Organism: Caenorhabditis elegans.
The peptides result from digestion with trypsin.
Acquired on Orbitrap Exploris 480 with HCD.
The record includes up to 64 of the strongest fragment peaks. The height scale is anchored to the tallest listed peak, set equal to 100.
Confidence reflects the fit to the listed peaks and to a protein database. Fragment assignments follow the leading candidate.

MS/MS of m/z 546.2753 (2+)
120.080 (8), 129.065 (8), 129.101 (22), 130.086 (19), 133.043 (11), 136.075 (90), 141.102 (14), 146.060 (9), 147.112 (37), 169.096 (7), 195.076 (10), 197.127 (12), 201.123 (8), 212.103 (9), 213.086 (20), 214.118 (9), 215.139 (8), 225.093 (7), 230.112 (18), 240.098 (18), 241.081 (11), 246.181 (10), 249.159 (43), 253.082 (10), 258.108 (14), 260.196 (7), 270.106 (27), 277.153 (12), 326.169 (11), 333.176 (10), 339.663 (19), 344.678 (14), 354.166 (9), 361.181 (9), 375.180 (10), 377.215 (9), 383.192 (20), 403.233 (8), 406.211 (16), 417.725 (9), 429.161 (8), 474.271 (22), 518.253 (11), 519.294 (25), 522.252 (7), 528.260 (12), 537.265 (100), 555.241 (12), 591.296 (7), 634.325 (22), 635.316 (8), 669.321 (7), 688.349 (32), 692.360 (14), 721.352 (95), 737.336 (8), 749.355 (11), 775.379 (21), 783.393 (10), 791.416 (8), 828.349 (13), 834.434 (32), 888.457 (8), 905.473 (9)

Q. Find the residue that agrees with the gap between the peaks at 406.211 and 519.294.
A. They sit 113.083 apart, and that matches leucine or isoleucine (L/I) (residue mass 113.084).

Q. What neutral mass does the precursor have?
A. 1090.536 Da, from (m/z − 1.00728) × 2.

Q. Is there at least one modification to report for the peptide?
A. Yes, the peptide is modified: carbamidomethylation on C7.

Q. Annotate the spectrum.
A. 147.11 -> y(1) +K; 246.18 -> y(2) +V; 406.21 -> y(3) +C[Carbamidomethyl]; 519.29 -> y(4) +L; 634.33 -> y(5) +D; 721.35 -> y(6) +S; 361.18 -> y(6)²⁺; 834.43 -> y(7) +I; 417.73 -> y(7)²⁺; 258.11 -> b(2) +QE; 129.10 -> y(1)-H2O; 130.09 -> y(1)-NH3; 240.10 -> b(2)-H2O; 241.08 -> b(2)-NH3; 354.17 -> b(3)-NH3; 555.24 -> b(5)-H2O; 828.35 -> b(7)-H2O; 230.11 -> a(2); 537.27 -> precursor-H2O²⁺; 201.12 -> internal IS; 133.04 -> imm C(cam)

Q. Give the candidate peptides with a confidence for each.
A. QEISDLC[Carbamidomethyl]VK
Conf.: 99%
Runners-up: n/a

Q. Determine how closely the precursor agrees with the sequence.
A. Since the calculated m/z is 546.2737, the error works out to +2.9 ppm.

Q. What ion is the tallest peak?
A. m/z 537.265 = precursor-H2O²⁺; the whole peptide after loss of water.